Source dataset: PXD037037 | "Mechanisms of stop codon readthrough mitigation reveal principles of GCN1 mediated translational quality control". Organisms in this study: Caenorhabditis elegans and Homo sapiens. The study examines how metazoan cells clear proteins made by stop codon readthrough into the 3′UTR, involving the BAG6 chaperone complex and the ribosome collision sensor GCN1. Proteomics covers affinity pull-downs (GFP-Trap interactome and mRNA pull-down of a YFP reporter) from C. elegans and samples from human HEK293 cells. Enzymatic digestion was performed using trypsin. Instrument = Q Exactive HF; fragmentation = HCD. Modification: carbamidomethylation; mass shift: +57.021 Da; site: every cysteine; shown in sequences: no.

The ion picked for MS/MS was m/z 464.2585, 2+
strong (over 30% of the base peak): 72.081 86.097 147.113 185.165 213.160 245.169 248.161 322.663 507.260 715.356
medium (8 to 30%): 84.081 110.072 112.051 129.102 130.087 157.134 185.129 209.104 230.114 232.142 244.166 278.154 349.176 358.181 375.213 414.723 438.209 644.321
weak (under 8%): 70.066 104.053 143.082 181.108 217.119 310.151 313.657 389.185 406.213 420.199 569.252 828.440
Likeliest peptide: VIAHTQMK (99%)
Mods: none
Annotated peaks: 72.081 -> imm V | 84.081 -> imm K-NH3 | 86.097 -> imm L/I | 104.053 -> imm M | 110.072 -> imm H | 129.102 -> y1-H2O+ | 130.087 -> y1-NH3+ | 147.113 -> y1+ | 157.134 -> internal-IA-CO | 181.108 -> internal-AH-CO | 185.129 -> internal-IA | 185.165 -> a2+ | 209.104 -> internal-AH | 213.160 -> b2+ | 230.114 -> internal-TQ | 278.154 -> y2+ | 310.151 -> internal-AHT | 313.657 -> y5-H2O++ | 322.663 -> y5++ | 349.176 -> y6-H2O++ | 358.181 -> y6++ | 389.185 -> y3-NH3+ | 406.213 -> y3+ | 414.723 -> y7++ | 438.209 -> internal-AHTQ | 507.260 -> y4+ | 644.321 -> y5+ | 715.356 -> y6+ | 828.440 -> y7+